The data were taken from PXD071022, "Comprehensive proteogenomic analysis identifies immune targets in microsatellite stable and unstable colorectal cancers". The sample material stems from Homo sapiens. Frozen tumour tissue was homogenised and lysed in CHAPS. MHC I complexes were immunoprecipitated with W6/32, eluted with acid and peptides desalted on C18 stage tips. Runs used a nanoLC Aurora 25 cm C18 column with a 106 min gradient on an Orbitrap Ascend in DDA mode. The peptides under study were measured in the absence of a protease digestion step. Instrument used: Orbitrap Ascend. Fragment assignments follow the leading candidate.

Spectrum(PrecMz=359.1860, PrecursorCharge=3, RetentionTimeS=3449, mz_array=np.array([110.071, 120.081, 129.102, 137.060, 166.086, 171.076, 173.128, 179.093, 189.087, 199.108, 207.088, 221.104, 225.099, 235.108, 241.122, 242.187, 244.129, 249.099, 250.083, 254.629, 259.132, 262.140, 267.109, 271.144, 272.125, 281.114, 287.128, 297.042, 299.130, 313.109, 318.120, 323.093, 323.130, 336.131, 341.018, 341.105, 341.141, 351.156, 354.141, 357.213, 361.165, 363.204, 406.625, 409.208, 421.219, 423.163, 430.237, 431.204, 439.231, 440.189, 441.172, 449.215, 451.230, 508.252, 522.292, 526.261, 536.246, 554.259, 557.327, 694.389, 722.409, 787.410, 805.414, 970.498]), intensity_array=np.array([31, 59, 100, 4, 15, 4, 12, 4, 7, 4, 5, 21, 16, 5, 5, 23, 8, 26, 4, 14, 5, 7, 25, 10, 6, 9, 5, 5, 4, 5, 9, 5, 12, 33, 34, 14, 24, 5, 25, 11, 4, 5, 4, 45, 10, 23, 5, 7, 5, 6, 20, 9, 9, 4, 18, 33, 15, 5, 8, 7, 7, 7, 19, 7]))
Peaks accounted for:
166.086 y1
281.114 y2
409.208 y3
522.292 y4
722.409 y6
430.237 y7++
354.141 b3
441.172 b4
554.259 b5
970.498 y8-H2O
336.131 b3-H2O
423.163 b4-H2O
536.246 b5-H2O
189.087 a2
526.261 a5
357.213 IKD internal
110.071 H immonium
120.081 F immonium
Best match: SEHSIIKDF
Confidence: high
PTMs: none
Mass error: +1.5 ppm
Matched intensity: 41%
Bonds covered: 7 of 8
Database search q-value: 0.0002
Protein: DNA replication licensing factor MCM5 (MCM5, P33992)
Position in protein: 690-698
Organism: Homo sapiens
Neutral mass: 1074.536 Da
Order not fixed by the main ion series: S1-E2